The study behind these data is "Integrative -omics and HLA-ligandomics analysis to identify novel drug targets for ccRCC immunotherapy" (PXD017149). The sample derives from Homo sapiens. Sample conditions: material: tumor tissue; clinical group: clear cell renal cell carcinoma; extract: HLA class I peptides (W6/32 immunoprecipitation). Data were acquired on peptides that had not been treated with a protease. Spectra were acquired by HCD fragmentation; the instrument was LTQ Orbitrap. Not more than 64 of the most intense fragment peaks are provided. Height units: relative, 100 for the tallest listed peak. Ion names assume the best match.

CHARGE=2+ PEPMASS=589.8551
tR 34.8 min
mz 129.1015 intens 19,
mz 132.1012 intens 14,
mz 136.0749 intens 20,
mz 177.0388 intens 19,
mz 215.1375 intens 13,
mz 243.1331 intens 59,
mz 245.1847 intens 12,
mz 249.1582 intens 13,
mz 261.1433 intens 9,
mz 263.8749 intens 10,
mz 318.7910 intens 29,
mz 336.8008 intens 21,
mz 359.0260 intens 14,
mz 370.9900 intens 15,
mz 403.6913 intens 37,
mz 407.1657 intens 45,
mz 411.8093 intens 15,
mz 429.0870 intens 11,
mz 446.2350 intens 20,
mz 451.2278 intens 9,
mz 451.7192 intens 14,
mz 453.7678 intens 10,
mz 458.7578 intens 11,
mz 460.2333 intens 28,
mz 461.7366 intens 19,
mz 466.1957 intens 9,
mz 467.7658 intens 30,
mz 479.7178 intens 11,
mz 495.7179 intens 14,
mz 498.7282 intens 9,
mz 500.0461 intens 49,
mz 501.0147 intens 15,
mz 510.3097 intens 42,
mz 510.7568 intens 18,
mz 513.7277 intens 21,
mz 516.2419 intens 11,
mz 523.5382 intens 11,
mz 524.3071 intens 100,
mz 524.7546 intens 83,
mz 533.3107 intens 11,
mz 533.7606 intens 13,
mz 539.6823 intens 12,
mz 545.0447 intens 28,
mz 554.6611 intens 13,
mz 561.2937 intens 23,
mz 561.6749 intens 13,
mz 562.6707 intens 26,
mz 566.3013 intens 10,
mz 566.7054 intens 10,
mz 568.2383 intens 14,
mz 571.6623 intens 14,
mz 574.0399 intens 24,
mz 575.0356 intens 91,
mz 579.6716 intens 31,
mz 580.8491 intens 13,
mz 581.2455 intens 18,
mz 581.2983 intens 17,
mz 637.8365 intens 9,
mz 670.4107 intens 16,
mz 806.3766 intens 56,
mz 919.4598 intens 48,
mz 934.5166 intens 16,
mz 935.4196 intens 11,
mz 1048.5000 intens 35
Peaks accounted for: 132.1012 y1 +L; 245.1847 y2 +L; 670.4107 b5; 934.5166 b7 +TY; 467.7658 b7(2+); 524.3071 b8(2+) +L; 458.7578 b7-H2O(2+); 580.8491 precursor-H2O(2+); 136.0749 imm(Y)
Likeliest peptide: KRWAKTYLL (prob. 0.90)
PTMs: none | Elemental formula: C57H91N15O12 | Error: -1.3 ppm | Share of listed intensity explained: 16% | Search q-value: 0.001 | From protein: Exportin-4 (XPO4, Q9C0E2) | Organism: Homo sapiens